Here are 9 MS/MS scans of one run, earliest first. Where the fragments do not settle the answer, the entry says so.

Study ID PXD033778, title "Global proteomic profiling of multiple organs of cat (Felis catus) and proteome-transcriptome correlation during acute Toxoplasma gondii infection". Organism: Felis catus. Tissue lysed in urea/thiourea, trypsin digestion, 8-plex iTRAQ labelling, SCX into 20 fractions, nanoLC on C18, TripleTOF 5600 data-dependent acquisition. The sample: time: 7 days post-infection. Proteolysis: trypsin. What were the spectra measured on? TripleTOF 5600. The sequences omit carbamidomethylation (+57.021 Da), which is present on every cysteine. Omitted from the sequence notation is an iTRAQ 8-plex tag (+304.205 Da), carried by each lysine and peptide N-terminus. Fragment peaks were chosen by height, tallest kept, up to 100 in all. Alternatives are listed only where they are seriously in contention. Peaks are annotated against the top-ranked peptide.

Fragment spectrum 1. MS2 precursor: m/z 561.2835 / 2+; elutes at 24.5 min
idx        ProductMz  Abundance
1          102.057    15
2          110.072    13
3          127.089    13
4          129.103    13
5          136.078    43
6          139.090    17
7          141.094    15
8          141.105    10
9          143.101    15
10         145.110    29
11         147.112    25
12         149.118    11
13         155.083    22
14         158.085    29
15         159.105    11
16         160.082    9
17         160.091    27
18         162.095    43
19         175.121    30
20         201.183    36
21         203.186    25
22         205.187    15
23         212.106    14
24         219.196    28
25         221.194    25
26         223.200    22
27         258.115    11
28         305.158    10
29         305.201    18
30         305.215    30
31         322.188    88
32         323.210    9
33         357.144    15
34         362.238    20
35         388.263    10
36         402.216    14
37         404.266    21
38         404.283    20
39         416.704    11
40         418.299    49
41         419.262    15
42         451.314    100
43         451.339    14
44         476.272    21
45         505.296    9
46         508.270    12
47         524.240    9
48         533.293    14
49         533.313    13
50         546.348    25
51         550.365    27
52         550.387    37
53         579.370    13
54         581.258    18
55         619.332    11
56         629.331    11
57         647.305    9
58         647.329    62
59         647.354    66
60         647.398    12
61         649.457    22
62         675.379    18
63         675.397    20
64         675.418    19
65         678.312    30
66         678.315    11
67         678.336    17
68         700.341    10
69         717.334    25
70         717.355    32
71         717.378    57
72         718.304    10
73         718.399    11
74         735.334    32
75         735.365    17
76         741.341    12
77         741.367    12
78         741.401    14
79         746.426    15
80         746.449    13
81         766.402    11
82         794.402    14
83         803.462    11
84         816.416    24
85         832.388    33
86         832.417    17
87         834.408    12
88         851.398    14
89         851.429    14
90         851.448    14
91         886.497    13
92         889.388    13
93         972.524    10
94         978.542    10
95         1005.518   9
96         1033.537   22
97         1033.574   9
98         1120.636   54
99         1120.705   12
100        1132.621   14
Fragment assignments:
647.354	b6
175.121	y1
305.215	intact tag
476.272	b3
362.238	b1
419.262	b2
533.293	b4
629.331	b6-H2O
Candidate: GGGGGGGGWR
Chance of being right: 40%
Not ruled out: something else, probability 60%

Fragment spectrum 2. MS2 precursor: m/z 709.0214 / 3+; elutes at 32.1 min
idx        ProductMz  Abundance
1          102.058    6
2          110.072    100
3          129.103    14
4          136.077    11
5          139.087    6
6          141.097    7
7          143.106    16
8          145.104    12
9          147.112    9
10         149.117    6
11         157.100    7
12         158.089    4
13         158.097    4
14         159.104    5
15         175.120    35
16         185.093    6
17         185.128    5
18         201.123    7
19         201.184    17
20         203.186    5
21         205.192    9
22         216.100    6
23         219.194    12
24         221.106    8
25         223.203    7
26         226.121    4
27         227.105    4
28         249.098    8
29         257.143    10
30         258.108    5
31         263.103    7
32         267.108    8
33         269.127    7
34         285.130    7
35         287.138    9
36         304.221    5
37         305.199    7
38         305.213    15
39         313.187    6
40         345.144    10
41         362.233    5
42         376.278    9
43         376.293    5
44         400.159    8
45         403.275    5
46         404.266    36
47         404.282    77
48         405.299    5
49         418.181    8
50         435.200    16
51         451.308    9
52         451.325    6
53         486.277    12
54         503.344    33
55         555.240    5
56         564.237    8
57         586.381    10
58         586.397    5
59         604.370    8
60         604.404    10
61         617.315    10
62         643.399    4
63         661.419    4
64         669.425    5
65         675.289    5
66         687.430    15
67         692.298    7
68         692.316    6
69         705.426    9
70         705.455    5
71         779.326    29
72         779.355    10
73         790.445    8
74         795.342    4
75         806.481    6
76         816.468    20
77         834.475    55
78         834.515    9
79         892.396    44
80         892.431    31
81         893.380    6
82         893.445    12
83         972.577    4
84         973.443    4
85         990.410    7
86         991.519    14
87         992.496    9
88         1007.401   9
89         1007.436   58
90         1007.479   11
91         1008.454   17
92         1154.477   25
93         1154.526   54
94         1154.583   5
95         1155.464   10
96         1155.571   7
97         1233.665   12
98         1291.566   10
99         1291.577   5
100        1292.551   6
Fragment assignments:
110.072	immonium H
404.282	b1
1007.436	y8
834.475	b5
1154.526	y9
175.120	y1
503.344	b2
892.431	y7
779.326	y6
816.468	b5-H2O
435.200	y3
687.430	b4-H2O
305.213	intact tag
486.277	b6 2+
1233.665	b8
604.404	b3
617.315	b8 2+
586.381	b3-H2O
287.138	y2-NH3
400.159	internal HFD
249.098	internal EH-H2O
564.237	y4
418.181	y3-NH3
267.108	internal EH
692.298	y5
990.410	y8-NH3
201.123	internal VT
263.103	internal FD
216.100	internal SQ
376.293	a1
1291.577	y10
675.289	y5-NH3
258.108	internal QE
705.455	b4
Candidate: VVTTEHFDLSQEMER
Chance of being right: 99%
Mass error: -1.9 ppm
Bonds covered: 13 of 14

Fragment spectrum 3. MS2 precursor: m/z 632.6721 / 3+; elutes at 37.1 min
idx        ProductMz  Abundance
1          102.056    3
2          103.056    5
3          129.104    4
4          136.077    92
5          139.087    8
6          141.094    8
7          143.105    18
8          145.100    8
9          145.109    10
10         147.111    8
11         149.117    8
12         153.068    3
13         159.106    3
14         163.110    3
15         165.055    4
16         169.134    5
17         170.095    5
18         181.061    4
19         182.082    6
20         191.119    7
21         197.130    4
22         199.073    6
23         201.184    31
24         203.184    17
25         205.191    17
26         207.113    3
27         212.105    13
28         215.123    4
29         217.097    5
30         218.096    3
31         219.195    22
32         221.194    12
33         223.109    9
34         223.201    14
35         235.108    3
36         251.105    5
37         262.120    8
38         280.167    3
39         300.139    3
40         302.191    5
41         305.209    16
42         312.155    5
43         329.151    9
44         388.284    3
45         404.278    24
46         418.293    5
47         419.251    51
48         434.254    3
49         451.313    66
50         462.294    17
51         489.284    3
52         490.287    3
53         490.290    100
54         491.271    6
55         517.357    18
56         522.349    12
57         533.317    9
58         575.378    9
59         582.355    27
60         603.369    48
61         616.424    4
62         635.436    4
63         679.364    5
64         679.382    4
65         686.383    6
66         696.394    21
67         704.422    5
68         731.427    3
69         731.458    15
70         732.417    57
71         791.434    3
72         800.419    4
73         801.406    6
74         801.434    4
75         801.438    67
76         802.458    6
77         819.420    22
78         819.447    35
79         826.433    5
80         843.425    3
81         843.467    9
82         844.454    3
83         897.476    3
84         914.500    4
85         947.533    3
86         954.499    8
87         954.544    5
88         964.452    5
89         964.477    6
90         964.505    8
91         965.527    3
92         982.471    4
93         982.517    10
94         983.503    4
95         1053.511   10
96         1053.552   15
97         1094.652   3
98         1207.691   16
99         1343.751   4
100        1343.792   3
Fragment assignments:
490.290	b2
136.077	immonium Y
801.438	b5-H2O
451.313	y1
732.417	b4
419.251	b1
603.369	b3
819.447	b5
582.355	y2
696.394	y3
462.294	a2
305.209	intact tag
1053.552	b7
982.517	b6
843.467	y4
575.378	a3
964.505	b6-H2O
826.433	y4-NH3
704.422	a4
914.500	y5
679.382	y3-NH3
207.113	internal YA-CO
235.108	internal YA
897.476	y5-NH3
Candidate: NALESYAFNMK
Chance of being right: 99%
Mass error: -6.7 ppm
Bonds covered: 10 of 10

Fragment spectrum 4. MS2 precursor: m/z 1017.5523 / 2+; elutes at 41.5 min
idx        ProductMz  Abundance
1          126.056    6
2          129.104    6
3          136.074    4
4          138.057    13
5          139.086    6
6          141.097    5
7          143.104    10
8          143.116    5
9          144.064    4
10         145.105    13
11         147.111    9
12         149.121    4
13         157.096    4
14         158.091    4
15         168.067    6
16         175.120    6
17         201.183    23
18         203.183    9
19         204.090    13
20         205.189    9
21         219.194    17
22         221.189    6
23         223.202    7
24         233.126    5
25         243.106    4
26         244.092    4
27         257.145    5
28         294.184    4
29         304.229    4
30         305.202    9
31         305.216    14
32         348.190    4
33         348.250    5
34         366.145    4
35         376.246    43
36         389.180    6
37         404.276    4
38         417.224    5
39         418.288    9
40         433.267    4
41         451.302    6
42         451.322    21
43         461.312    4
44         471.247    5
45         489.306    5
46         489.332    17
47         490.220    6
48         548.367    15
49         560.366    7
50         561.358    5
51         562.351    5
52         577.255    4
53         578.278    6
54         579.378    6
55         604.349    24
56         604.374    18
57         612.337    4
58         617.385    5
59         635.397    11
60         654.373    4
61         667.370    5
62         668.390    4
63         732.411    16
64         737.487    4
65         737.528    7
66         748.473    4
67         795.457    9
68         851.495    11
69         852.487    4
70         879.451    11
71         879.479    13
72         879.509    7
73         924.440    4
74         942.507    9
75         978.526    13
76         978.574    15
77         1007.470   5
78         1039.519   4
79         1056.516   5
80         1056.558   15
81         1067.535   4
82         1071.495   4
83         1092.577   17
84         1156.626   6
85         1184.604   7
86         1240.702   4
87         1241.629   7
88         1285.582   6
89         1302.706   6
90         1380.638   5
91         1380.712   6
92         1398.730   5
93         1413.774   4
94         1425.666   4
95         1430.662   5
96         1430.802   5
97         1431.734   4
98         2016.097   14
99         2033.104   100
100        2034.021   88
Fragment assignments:
376.246	b1
604.349	b3
451.322	y1
1092.577	b7
489.332	b2
732.411	b4
1056.558	y6
978.574	b6
879.479	b5
851.495	a5
795.457	y4
942.507	y5
579.378	y2
1302.706	y8
348.250	a1
562.351	y2-NH3
1039.519	y6-NH3
Candidate: ALDQFVNFSEQK
Chance of being right: 99%
Mass error: -7.0 ppm
Bonds covered: 10 of 11

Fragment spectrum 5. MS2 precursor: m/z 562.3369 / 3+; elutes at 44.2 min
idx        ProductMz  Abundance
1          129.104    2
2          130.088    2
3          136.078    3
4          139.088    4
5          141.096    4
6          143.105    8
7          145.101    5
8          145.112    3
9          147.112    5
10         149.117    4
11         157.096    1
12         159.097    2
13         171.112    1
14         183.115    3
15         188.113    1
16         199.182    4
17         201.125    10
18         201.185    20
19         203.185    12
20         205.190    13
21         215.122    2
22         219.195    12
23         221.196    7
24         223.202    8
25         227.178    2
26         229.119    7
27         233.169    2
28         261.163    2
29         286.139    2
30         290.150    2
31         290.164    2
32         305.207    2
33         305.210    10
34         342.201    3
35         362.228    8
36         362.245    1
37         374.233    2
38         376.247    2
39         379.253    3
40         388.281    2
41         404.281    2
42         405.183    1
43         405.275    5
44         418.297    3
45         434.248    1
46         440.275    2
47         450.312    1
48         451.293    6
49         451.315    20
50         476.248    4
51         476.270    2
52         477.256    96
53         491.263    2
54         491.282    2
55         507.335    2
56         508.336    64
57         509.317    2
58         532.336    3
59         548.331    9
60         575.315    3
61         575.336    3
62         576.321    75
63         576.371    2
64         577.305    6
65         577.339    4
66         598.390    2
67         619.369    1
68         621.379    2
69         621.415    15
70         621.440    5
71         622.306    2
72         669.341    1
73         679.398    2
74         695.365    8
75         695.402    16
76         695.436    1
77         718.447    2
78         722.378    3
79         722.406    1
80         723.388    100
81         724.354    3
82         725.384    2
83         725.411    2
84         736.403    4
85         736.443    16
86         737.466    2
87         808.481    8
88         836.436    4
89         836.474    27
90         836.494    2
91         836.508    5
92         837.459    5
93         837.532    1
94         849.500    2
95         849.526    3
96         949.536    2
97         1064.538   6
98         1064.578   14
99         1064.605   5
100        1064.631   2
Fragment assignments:
723.388	b4
477.256	b2
576.321	b3
508.336	y2
836.474	b5
451.315	y1
736.443	y4
621.415	y3
1064.578	b7
305.210	intact tag
548.331	a3
808.481	a5
362.228	b1
849.526	y5
342.201	internal LLD
286.139	internal DLG
171.112	internal LG
Candidate: GDVFLLDLGK
Chance of being right: 99%
Mass error: -7.8 ppm
Bonds covered: 9 of 9

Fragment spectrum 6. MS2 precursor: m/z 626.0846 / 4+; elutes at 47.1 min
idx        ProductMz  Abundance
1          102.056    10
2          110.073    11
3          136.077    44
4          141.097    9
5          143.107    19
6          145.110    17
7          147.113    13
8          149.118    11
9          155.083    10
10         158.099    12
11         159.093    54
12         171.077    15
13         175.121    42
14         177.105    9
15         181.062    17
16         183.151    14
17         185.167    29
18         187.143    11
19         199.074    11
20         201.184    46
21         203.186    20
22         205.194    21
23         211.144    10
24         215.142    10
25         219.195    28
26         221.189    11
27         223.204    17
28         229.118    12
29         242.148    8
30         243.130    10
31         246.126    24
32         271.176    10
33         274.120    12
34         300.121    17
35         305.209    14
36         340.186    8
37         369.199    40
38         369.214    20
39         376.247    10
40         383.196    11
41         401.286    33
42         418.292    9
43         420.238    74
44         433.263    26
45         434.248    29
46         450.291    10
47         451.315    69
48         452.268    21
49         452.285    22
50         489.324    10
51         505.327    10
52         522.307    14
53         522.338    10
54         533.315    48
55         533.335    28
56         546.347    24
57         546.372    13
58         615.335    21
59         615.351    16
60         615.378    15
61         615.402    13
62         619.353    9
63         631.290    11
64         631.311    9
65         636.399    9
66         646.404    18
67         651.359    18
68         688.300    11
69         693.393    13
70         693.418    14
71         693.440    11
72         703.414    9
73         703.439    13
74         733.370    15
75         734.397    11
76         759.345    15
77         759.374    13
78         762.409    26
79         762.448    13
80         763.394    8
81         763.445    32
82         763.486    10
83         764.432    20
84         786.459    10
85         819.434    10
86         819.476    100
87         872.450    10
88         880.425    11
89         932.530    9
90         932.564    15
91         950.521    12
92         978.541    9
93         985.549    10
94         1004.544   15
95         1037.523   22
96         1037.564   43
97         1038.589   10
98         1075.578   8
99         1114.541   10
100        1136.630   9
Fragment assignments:
420.238	b1
533.315	b2
175.121	y1
369.199	y3
646.404	b3
759.345	y6
733.370	y13-NH3 2+
305.209	intact tag
703.439	b4
110.073	immonium H
631.290	y5
1114.541	y9
505.327	a2
786.459	b5-H2O
872.450	y7
932.530	b6
Candidate: DLLGTQSTGPLELLQFDHGR
Chance of being right: 99%
Mass error: -5.4 ppm
Bonds covered: 11 of 19

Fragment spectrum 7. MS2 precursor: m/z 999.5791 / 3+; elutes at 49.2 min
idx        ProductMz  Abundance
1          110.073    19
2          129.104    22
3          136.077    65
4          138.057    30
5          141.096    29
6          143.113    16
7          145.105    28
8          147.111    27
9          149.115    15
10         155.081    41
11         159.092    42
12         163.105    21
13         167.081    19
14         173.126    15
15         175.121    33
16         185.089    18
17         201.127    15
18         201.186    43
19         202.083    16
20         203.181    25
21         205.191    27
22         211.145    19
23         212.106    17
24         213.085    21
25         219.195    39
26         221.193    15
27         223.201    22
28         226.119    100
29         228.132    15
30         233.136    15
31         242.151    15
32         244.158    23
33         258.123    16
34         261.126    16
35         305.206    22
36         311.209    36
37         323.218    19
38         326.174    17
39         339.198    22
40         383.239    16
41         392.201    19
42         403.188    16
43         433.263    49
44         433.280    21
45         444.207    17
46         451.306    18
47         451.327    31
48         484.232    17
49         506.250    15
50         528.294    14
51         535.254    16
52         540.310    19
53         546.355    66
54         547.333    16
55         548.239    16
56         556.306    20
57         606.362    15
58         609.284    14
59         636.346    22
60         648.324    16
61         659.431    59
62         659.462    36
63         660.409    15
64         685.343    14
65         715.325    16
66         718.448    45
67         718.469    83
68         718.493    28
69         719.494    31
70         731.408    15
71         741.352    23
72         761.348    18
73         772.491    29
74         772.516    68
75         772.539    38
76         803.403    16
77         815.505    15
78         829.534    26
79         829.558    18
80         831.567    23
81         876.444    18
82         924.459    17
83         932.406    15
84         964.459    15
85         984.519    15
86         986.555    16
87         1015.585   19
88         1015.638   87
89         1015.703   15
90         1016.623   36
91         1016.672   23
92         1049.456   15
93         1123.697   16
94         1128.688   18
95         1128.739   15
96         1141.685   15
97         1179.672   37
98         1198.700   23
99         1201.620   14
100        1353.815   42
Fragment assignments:
1015.638	y7
718.469	y4
772.516	b4
546.355	b2
659.431	b3
433.263	b1
1353.815	y11
311.209	y3 2+
829.534	b5
1198.700	b9
831.567	y5
339.198	internal PGAL
1123.697	b8-H2O
1141.685	b8
1128.739	y8
Candidate: QILLGPNTGLSGGMPGALPSLPGKL
Chance of being right: 99%
Mass error: -6.6 ppm
Bonds covered: 13 of 24

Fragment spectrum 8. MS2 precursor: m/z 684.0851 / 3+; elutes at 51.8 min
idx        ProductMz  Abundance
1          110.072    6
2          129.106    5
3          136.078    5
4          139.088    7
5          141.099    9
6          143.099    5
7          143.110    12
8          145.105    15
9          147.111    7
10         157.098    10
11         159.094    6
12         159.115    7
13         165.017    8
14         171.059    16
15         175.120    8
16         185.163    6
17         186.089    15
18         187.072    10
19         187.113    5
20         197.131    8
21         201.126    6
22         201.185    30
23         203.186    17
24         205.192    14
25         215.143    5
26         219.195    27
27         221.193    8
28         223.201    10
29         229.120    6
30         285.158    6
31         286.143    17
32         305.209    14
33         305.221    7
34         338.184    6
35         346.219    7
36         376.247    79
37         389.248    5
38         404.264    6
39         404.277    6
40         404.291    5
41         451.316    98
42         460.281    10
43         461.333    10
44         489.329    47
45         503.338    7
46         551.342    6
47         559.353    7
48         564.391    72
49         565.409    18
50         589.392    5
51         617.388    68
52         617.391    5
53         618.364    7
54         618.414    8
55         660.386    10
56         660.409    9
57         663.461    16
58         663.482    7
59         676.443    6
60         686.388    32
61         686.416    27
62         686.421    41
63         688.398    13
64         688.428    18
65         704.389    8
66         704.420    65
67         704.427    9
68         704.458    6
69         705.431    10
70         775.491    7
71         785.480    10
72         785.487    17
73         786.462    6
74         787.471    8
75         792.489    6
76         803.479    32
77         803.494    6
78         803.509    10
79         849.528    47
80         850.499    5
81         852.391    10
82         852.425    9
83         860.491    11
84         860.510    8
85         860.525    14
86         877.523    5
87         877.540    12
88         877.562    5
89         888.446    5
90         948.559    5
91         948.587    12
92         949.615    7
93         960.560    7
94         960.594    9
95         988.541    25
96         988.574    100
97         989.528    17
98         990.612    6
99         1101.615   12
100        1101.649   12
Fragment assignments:
988.574	b7
451.316	y1
376.247	b1
564.391	y2
489.329	b2
849.528	y5
686.416	b4-H2O
663.461	y3
305.209	intact tag
948.587	y6
1101.649	b8
785.480	b5-H2O
705.431	b4 isotope
461.333	a2
704.427	b4
787.471	b5-NH3 isotope
860.510	b6
775.491	y4-NH3
803.494	b5
786.462	b5-NH3
589.392	a3
617.391	b3
Candidate: ALQSVGQIVGEVLK as its M+1 isotope
Chance of being right: 90%
Bonds covered: 12 of 13

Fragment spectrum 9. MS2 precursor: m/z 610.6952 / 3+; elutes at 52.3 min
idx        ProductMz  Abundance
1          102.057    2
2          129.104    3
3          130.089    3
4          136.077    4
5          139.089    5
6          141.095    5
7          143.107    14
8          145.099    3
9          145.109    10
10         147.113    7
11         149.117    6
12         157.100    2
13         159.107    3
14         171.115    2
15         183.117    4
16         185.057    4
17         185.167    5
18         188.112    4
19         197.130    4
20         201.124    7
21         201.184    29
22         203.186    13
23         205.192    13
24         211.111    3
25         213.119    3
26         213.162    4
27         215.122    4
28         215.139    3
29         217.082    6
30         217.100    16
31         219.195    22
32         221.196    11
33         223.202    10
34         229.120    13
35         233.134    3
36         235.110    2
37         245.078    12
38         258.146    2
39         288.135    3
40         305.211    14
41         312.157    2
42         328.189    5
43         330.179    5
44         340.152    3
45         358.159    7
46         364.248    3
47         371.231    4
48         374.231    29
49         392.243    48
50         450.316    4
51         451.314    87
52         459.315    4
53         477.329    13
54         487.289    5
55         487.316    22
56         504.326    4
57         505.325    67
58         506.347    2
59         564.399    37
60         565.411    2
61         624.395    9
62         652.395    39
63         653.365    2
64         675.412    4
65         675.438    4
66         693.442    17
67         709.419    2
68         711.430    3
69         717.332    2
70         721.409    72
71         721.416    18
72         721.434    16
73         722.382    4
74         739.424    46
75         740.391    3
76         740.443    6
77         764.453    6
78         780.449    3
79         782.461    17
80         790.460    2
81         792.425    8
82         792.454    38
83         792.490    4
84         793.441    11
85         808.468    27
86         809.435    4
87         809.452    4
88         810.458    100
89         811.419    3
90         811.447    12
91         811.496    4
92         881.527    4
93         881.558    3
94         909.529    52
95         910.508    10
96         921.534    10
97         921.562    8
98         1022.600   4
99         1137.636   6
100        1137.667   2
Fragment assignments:
810.458	b5
451.314	y1
505.325	b2
909.529	b6
392.243	b1
739.424	b4
652.395	b3
792.454	b5-H2O
564.399	y2
808.468	y4
487.316	b2-H2O
721.416	b4-H2O
782.461	a5
693.442	y3
305.211	intact tag
477.329	a2
624.395	a3
921.562	y5
358.159	internal LDE
1137.636	b8
675.438	y3-H2O
1022.600	b7
711.430	a4
364.248	a1
790.460	y4-H2O
Candidate: SIFSAVLDELK
Chance of being right: 99%
Mass error: -6.7 ppm
Bonds covered: 10 of 10